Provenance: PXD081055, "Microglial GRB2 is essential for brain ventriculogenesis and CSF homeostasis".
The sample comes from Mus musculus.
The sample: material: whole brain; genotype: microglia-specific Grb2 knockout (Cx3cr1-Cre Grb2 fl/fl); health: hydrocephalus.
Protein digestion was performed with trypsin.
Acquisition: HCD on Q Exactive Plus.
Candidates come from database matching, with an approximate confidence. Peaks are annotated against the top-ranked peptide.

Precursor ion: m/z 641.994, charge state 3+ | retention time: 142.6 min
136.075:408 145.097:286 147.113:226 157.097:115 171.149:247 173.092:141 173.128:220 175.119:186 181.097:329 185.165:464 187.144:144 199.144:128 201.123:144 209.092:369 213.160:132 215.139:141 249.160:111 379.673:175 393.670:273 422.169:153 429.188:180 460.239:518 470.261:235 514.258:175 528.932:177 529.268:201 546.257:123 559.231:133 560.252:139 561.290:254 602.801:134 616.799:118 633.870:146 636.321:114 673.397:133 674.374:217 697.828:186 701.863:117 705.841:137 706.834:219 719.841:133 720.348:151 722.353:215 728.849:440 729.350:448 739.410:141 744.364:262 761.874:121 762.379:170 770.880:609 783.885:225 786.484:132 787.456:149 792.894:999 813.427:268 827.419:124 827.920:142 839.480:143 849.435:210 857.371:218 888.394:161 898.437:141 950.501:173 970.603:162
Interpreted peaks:
147.113,y1 +K
460.239,y4 +PSE
561.290,y5 +T
674.374,y6 +I
787.456,y7 +L
744.364,y13^2
792.894,y14^2 +P
528.932,y14^3
849.435,y15^2 +L
173.092,y3-18^2
783.885,y14-18^2
209.092,b2-18
857.371,b8-18
636.321,precursor-17^3
136.075,immonium Y
529.268,y14^3 M+1
Top candidate: EPLPSLEAVYLITPSEK, carrying a calcium ion in place of two protons (+37.947 Da) at an undetermined site
Confidence in the match: 90%
Close rivals: none found
From protein: Syntaxin-binding protein 1 (Stxbp1, O08599)
Observed mass: 1922.960 Da